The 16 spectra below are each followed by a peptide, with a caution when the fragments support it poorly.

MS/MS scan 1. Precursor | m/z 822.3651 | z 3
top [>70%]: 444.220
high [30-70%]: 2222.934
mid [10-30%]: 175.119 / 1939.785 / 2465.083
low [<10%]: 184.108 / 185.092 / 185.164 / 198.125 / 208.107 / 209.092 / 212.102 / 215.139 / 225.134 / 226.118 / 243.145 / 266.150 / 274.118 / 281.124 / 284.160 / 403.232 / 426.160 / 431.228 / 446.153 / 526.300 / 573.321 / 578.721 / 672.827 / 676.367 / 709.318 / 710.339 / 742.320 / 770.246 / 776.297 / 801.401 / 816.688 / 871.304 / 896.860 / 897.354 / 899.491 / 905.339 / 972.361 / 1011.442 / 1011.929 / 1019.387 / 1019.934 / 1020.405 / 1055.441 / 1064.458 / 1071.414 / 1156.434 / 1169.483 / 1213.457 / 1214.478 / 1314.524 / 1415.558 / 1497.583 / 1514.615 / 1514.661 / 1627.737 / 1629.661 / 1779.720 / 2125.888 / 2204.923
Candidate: KNPSVFYDVTTGHNEGC(+57.02)DPGDR [99%]
Fragment assignments: y(1) = 175.119; NP-28 internal = 184.108; PS internal = 185.092; NP internal = 212.102; b(2)-18 = 225.134; b(2)-17 = 226.118; b(2) = 243.145; PSV-18 internal = 266.150; PSV internal = 284.160; PSVF internal = 431.228; y(4) = 444.220; b(5) = 526.300; y(10)^2 = 578.721; PSVFYD internal = 709.318; y(7) = 776.297; parent-17^3 = 816.688; y(16)^2 = 896.860; y(16)^2 13C = 897.354; y(8) = 905.339; b(18)^2 = 1011.442; y(9) = 1019.387; y(18)^2 = 1019.934; y(10) = 1156.434; y(11) = 1213.457; y(12) = 1314.524; y(13) = 1415.558; y(14)-17 = 1497.583; y(14) = 1514.615; y(15) = 1629.661; y(17) = 1939.785; y(19) = 2125.888; y(20)-18 = 2204.923; y(20) = 2222.934; parent = 2465.083

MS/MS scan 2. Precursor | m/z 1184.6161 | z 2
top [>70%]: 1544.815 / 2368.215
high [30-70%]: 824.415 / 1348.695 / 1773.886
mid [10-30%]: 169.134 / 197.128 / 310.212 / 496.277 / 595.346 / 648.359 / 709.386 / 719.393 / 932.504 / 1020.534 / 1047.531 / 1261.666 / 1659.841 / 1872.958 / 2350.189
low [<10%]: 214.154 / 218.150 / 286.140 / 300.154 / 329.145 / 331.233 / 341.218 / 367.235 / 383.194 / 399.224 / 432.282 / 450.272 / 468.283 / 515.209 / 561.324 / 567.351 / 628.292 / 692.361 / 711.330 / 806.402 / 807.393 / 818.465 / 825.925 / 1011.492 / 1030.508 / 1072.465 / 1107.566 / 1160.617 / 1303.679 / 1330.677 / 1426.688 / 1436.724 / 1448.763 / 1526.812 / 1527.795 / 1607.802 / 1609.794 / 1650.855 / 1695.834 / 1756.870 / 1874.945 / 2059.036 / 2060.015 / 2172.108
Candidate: PVIGEVNDPVSTIDNVASETLAK [99%]
Fragment assignments: a(2) = 169.134; b(2) = 197.128; y(2) = 218.150; GEV internal = 286.140; IGE internal = 300.154; b(3) = 310.212; VND internal = 329.145; y(3) = 331.233; b(4) = 367.235; VIGE internal = 399.224; y(4) = 432.282; a(5) = 468.283; b(5) = 496.277; y(5) = 561.324; a(6) = 567.351; b(6) = 595.346; y(6) = 648.359; b(7)-17 = 692.361; b(7) = 709.386; y(7) = 719.393; b(8)-18 = 806.402; b(8)-17 = 807.393; y(8) = 818.465; b(8) = 824.415; y(9) = 932.504; b(10) = 1020.534; y(10)-17 = 1030.508; y(10) = 1047.531; b(11) = 1107.566; y(11) = 1160.617; y(12) = 1261.666; b(13)-18 = 1303.679; y(13)-18 = 1330.677; y(13) = 1348.695; b(14) = 1436.724; y(15)-18 = 1526.812; y(15)-17 = 1527.795; y(15) = 1544.815; y(16) = 1659.841; y(17)-17 = 1756.870; y(17) = 1773.886; y(18) = 1872.958; y(20) = 2059.036; y(21) = 2172.108; parent = 2368.215

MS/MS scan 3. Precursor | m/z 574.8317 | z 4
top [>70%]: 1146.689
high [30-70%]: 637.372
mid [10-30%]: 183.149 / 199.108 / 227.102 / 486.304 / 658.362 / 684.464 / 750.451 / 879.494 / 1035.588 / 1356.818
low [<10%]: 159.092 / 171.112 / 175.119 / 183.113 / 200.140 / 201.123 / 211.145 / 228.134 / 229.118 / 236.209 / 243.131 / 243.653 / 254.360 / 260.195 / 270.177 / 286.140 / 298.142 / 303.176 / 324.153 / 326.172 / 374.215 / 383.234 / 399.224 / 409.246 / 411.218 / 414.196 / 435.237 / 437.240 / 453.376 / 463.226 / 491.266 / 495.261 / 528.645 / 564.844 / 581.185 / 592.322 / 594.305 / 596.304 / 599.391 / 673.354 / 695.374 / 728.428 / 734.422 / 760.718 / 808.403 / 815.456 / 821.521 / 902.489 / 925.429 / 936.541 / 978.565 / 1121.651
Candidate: GAGLDVTVPEPIPLDHPLLTLK with an M+1 precursor [90%]
Fragment assignments: y(2) = 260.195; GLD internal = 286.140; PEP internal = 324.153; b(5) = 414.196; PEPI internal = 437.240; PLDH internal = 463.226; b(6)-18 = 495.261; y(10)-18^2 = 564.844; b(7)-18 = 596.304; y(6) = 684.464; b(8)-18 = 695.374; y(13)-18^2 = 734.422; y(7) = 821.521; b(18)-18^2 = 902.489; y(8) = 936.541; y(10) = 1146.689; y(12) = 1356.818

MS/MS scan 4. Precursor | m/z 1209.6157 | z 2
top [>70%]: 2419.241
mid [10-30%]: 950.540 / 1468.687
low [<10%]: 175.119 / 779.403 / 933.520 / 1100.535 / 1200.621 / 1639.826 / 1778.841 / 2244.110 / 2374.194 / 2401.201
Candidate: RLHLTTIDPIC(+57.02)FGDAFTGVER [60%]
Fragment assignments: y(1) = 175.119; y(7) = 779.403; b(8)-17 = 933.520; b(8) = 950.540; y(13) = 1468.687; b(14) = 1639.826; b(20) = 2244.110

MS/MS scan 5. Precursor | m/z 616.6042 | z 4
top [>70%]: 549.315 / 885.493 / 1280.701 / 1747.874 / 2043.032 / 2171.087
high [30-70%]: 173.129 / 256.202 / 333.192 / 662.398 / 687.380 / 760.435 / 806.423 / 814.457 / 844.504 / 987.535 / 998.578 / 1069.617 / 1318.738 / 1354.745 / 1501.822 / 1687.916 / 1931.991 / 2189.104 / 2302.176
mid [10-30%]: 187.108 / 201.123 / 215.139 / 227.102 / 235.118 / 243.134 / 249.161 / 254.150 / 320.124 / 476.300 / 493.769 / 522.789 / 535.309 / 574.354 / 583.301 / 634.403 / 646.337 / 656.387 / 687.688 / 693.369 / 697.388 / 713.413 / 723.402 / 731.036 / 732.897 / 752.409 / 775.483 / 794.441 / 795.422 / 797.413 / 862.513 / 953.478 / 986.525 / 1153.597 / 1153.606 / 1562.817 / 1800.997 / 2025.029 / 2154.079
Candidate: SVKPHILSVFGDIALATGPHFKK with an M+1 precursor [99%]
Fragment assignments: b(2) = 187.108; FGD internal = 320.124; KPHI internal = 476.300; y(10)^2 = 535.309; b(5) = 549.315; a(6) = 634.403; y(5) = 656.387; b(6) = 662.398; b(13)^2 = 697.388; y(6) = 713.413; b(7) = 775.483; y(7) = 814.457; b(8)-18 = 844.504; b(8) = 862.513; y(8) = 885.493; y(9) = 998.578; y(10) = 1069.617; b(12) = 1280.701; y(13) = 1354.745; y(14) = 1501.822; y(16) = 1687.916; y(17) = 1800.997

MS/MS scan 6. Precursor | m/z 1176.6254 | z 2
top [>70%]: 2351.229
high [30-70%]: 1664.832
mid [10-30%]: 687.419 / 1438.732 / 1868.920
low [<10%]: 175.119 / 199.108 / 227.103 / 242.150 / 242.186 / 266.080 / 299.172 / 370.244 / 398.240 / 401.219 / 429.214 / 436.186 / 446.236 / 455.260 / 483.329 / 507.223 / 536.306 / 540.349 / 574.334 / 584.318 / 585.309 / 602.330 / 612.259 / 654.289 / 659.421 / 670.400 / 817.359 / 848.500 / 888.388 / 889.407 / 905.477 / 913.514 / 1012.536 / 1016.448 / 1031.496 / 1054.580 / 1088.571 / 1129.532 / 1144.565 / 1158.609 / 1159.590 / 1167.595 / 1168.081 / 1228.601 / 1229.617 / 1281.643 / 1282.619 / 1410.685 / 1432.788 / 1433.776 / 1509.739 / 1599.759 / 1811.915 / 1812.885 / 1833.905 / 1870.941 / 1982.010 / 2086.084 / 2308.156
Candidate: LKQLGFPEPLVIQAYFAC(+57.02)EK with an M+1 precursor [99%]
Fragment assignments: PE-28 internal = 199.108; PE internal = 227.103; QL internal = 242.150; b(2) = 242.186; QLG internal = 299.172; b(3) = 370.244; y(3) = 436.186; QLGF internal = 446.236; b(4) = 483.329; y(4) = 507.223; PEPLV internal = 536.306; b(5) = 540.349; y(5) = 654.289; a(6) = 659.421; b(6) = 687.419; y(6) = 817.359; y(7) = 888.388; b(8) = 913.514; y(8) = 1016.448; y(9) = 1129.532; y(10) = 1228.601; y(12) = 1438.732; y(14) = 1664.832; y(15) = 1811.915; y(16) = 1868.920; y(17) = 1982.010; parent = 2351.229

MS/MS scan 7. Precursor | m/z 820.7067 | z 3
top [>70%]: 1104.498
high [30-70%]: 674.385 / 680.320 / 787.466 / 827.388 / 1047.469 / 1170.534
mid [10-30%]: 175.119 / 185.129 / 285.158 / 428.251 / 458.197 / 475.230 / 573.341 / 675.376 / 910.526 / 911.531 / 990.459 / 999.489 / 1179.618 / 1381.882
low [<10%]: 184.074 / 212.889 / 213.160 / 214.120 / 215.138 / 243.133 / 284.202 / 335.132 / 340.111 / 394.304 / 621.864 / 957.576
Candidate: (+43.01)-GLNFMIHADGAWGGYFC(+57.02)TMLR [35%]
Fragment assignments: y(1) = 175.119; b(2) = 214.120; b(4)-17 = 458.197; b(4) = 475.230; y(5) = 680.320; y(6) = 827.388; y(7) = 990.459; y(8) = 1047.469; y(9) = 1104.498; b(11) = 1170.534

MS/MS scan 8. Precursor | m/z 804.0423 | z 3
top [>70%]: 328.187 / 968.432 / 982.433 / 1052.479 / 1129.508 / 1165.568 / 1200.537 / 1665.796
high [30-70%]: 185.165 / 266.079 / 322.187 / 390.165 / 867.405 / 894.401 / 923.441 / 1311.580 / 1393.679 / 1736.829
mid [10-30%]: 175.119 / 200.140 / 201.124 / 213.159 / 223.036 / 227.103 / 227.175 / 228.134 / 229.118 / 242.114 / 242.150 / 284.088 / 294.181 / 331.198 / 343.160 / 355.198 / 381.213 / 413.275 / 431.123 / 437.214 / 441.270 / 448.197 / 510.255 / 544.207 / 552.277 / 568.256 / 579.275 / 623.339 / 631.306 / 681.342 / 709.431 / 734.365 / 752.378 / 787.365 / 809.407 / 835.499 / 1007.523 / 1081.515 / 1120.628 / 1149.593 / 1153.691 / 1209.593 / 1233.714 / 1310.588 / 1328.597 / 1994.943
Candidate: AKSEYPEYIQAFDDELESFK with an M+1 precursor [99%]
Fragment assignments: b(2) = 200.140; y(2) = 294.181; y(3) = 381.213; EYP internal = 390.165; y(4) = 510.255; b(5) = 579.275; y(5) = 623.339; PEYIQ internal = 631.306; y(6)-18 = 734.365; y(6) = 752.378; b(7)-18 = 787.365; y(7) = 867.405; b(8) = 968.432; y(8) = 982.433; b(9) = 1081.515; y(9) = 1129.508; y(10) = 1200.537; y(11)-18 = 1310.588; y(11)-17 = 1311.580; y(11) = 1328.597

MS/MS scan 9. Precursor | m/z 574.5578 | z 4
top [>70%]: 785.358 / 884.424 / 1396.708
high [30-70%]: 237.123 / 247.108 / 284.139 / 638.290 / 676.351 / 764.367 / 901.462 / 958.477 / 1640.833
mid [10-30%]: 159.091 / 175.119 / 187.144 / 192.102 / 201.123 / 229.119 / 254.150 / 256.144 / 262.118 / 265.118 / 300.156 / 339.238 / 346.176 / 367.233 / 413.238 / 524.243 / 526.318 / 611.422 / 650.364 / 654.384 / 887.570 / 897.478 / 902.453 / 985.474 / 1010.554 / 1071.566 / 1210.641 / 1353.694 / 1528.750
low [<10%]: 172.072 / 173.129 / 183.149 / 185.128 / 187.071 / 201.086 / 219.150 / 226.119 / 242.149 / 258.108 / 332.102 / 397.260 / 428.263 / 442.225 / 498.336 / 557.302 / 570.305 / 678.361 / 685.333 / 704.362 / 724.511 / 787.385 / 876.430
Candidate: ALDLLQLMGEAEIDQKEHLK with an M+1 precursor [99%]
Fragment assignments: b(2) = 185.128; GEA internal = 258.108; b(3) = 300.156; y(3) = 397.260; b(4) = 413.238; b(5) = 526.318; y(9)^2 = 570.305; b(6) = 654.384; y(13)^2 = 764.367; y(15)-17^2 = 876.430; y(7) = 897.478; y(8) = 1010.554; y(10) = 1210.641; y(12) = 1396.708; b(15) = 1640.833

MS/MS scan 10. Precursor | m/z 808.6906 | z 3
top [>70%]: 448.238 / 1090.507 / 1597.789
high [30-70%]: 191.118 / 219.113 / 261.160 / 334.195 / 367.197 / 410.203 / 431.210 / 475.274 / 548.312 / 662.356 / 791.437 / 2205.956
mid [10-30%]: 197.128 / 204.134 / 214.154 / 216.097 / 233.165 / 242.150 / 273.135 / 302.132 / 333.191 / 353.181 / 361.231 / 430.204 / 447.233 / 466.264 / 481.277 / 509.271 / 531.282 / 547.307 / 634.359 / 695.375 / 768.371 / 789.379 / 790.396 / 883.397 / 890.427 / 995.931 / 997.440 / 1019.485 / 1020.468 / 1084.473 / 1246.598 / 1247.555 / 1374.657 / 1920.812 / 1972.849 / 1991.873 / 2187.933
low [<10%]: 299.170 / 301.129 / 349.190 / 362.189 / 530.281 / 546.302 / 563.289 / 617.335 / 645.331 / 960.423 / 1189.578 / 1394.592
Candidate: FASQATGEHTFYSNN(+0.98)GNMVYGK [98%]
Fragment assignments: a(2) = 191.118; y(2) = 204.134; b(2) = 219.113; y(3)-18 = 349.190; y(3) = 367.197; y(4) = 466.264; y(7) = 768.371; y(8) = 883.397; y(17)^2 = 960.423; y(18)^2 = 995.931; y(9) = 997.440; y(10) = 1084.473; y(12) = 1394.592; y(18)-18 = 1972.849; y(20)-18 = 2187.933; y(20) = 2205.956

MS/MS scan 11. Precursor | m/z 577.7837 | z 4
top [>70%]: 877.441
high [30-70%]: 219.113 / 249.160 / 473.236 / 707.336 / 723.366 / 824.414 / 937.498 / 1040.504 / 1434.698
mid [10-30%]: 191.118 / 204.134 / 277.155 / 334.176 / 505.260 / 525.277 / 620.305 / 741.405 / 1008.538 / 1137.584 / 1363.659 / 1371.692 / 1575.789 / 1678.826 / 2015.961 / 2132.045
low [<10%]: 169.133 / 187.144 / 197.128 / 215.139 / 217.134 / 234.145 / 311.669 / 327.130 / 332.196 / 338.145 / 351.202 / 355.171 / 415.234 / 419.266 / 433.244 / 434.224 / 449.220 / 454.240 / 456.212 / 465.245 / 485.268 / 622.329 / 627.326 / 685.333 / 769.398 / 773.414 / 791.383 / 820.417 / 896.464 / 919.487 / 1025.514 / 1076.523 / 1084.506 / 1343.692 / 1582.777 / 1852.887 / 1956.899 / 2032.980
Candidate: AVM(+57.02)RDPFAMRPFFGYNFGK [35%]; or AVMRD(+57.02)PFAMRPFFGYNFGK [20%]; or (+57.02)-AVMRDPFAMRPFFGYNFGK [15%]
Positional isomers that this scan does not fully resolve.
Fragment assignments for the leading candidate: y(2) = 204.134; y(3)-17 = 334.176; y(3) = 351.202; b(6)-18^2 = 355.171; PFFG internal = 449.220; y(4) = 465.245; b(8)^2 = 473.236; y(6) = 685.333; y(13)^2 = 791.383; y(11) = 1363.659; y(12) = 1434.698; y(14) = 1678.826

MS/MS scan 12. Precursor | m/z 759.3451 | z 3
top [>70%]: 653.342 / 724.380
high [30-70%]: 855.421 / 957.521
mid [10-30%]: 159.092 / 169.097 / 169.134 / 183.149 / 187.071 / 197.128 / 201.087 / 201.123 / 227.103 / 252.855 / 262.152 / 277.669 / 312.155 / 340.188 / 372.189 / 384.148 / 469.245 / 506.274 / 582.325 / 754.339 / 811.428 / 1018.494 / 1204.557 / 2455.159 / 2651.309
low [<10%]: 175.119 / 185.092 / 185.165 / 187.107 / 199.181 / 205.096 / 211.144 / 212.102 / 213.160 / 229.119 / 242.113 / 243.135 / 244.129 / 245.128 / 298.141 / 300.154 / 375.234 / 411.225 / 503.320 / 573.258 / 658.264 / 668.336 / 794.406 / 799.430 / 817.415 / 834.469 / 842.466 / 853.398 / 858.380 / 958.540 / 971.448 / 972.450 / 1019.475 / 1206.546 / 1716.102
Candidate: VDPNGDGVVSMGEYMAFMISR with an M+1 precursor [98%]
Fragment assignments: y(1) = 175.119; GE internal = 187.071; a(2) = 187.107; IS internal = 201.123; PN internal = 212.102; y(2)-17 = 245.128; y(2) = 262.152; b(3) = 312.155; y(3) = 375.234; y(4) = 506.274; y(5) = 653.342; y(6) = 724.380; b(8) = 754.339; b(9) = 853.398; y(7) = 855.421; y(8) = 1018.494; y(10) = 1204.557

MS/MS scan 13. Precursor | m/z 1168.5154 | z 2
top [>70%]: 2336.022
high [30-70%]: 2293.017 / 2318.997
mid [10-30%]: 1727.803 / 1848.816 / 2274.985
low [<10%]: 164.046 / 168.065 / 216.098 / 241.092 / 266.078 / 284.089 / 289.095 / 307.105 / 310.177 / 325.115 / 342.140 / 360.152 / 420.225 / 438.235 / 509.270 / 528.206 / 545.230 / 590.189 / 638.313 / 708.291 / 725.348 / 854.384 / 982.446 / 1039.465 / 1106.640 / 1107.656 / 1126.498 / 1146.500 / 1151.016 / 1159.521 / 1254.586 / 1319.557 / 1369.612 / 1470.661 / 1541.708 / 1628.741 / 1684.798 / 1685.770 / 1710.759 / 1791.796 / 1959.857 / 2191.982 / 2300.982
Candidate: (+43.01)-TNTQGYSATDKGSQESEAQYK [90%]
Fragment assignments: b(2)-18 = 241.092; y(2) = 310.177; b(3)-18 = 342.140; b(3) = 360.152; y(3)-18 = 420.225; y(3) = 438.235; y(4) = 509.270; b(5)-17 = 528.206; b(5) = 545.230; y(5) = 638.313; b(6) = 708.291; y(6) = 725.348; y(7) = 854.384; y(8) = 982.446; y(19)^2 = 1039.465; y(10) = 1126.498; parent-18^2 = 1159.521; y(11) = 1254.586; y(12) = 1369.612; y(13) = 1470.661; y(14) = 1541.708; y(15) = 1628.741; y(16) = 1791.796; y(17) = 1848.816; y(18)-17 = 1959.857; y(20) = 2191.982; parent = 2336.022

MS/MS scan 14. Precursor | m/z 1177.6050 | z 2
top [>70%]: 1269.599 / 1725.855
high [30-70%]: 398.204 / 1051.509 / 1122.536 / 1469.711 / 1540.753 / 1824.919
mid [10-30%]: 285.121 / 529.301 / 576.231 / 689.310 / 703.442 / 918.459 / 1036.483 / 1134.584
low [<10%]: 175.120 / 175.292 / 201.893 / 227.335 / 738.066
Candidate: NSTLLVGGAASLFAGTTC(+57.02)AMAAIR with an M+1 precursor [90%]
Fragment assignments: y(1) = 175.120; b(3)-18 = 285.121; b(4)-18 = 398.204; b(5) = 529.301; y(10) = 1051.509; y(11) = 1122.536; y(12) = 1269.599; y(14) = 1469.711; y(15) = 1540.753; y(18) = 1725.855; y(19) = 1824.919

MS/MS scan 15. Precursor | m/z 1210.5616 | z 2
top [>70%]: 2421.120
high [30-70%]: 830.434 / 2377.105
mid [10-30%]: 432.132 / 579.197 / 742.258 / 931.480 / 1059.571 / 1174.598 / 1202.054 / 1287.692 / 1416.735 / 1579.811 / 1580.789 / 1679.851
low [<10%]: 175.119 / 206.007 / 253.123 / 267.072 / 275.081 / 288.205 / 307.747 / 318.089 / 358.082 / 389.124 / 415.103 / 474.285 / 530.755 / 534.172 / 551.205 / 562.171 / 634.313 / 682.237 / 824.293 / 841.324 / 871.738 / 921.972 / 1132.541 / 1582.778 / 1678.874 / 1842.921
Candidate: (+43.01)-NC(+57.02)GGFYVYELDKTPVC(+57.02)WLR [85%]
Fragment assignments: y(1) = 175.119; C(+57.02)GG internal = 275.081; y(2) = 288.205; b(2) = 318.089; b(3)-17 = 358.082; b(4)-17 = 415.103; b(4) = 432.132; y(3) = 474.285; a(5) = 551.205; b(5)-17 = 562.171; b(5) = 579.197; y(4) = 634.313; b(6) = 742.258; b(7)-17 = 824.293; y(6) = 830.434; b(7) = 841.324; y(7) = 931.480; y(8) = 1059.571; y(9) = 1174.598; parent-17^2 = 1202.054; y(10) = 1287.692; y(11) = 1416.735; y(12) = 1579.811; y(13) = 1678.874

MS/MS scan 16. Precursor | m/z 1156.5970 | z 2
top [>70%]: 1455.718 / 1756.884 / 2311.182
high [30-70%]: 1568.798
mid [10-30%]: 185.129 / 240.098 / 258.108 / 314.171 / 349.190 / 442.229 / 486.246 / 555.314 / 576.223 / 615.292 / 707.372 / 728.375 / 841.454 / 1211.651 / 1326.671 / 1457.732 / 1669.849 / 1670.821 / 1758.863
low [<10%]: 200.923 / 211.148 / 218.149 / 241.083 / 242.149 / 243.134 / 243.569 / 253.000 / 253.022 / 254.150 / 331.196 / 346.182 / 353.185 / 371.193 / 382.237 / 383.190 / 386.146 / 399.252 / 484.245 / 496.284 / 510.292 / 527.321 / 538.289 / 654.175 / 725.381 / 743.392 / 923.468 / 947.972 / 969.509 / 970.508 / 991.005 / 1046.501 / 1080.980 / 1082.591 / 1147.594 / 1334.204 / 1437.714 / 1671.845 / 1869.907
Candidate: ALEQLSTIEDELQILEHMAK with an M+1 precursor [99%]
Fragment assignments: b(2) = 185.129; y(2) = 218.149; EQ-18 internal = 240.098; QL internal = 242.149; LE internal = 243.134; EQ internal = 258.108; b(3) = 314.171; y(3) = 349.190; LEQ internal = 371.193; b(4) = 442.229; y(4) = 486.246; a(5) = 527.321; b(5)-17 = 538.289; b(5) = 555.314; y(5) = 615.292; b(7)-18 = 725.381; y(6) = 728.375; b(7) = 743.392; y(7) = 841.454; y(8) = 969.509; y(8) 13C = 970.508; y(17)-17^2 = 991.005; y(9) = 1082.591; parent-17^2 = 1147.594; y(10) = 1211.651; y(11) = 1326.671; y(12)-18 = 1437.714; y(12) = 1455.718; y(13) = 1568.798; y(14) = 1669.849; y(15) = 1756.884; parent = 2311.182

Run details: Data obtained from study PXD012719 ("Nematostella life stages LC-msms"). The sample was obtained from Nematostella vectensis. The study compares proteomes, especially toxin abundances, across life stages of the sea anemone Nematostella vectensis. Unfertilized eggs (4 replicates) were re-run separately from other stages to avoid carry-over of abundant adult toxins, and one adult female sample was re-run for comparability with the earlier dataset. Proteins were cut into peptides with trypsin. Acquisition was done on Q Exactive. Peaks come from MaxQuant's processed lists, in which most multiply charged fragments are given as 1+.